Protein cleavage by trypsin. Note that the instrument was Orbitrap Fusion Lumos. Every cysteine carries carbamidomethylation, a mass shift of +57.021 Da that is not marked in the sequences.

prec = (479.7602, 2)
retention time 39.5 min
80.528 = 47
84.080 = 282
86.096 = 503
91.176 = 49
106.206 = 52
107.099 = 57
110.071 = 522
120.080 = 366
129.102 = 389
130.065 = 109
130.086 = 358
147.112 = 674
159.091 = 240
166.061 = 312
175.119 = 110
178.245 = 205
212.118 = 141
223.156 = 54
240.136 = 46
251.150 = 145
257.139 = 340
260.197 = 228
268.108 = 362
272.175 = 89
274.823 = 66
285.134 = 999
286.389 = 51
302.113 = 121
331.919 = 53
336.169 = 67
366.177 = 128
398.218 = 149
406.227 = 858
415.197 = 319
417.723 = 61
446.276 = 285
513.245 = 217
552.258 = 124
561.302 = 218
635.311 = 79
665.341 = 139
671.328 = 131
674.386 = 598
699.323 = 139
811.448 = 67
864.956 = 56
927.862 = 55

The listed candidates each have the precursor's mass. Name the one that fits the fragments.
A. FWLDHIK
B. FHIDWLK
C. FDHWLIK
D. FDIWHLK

Option B. Matches among the b and y ions: 5 for A, 11 for B, 5 for C and 5 for D.

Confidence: high, 99%
Peak assignments: [(285.134, "b2"), (406.227, "y6 2+"), (147.112, "y1"), (674.386, "y5"), (110.071, "Imm-H"), (86.096, "Imm-L/I"), (129.102, "y1-H2O"), (120.080, "Imm-F"), (130.086, "y1-NH3"), (257.139, "a2"), (415.197, "internal IDW"), (446.276, "y3"), (84.080, "Imm-K-NH3"), (159.091, "Imm-W"), (260.197, "y2"), (561.302, "y4"), (513.245, "b4"), (398.218, "b3"), (251.150, "internal HI"), (699.323, "b5"), (671.328, "a5"), (366.177, "internal HID"), (552.258, "internal HIDW"), (302.113, "internal DW"), (811.448, "y6"), (223.156, "internal HI-CO")]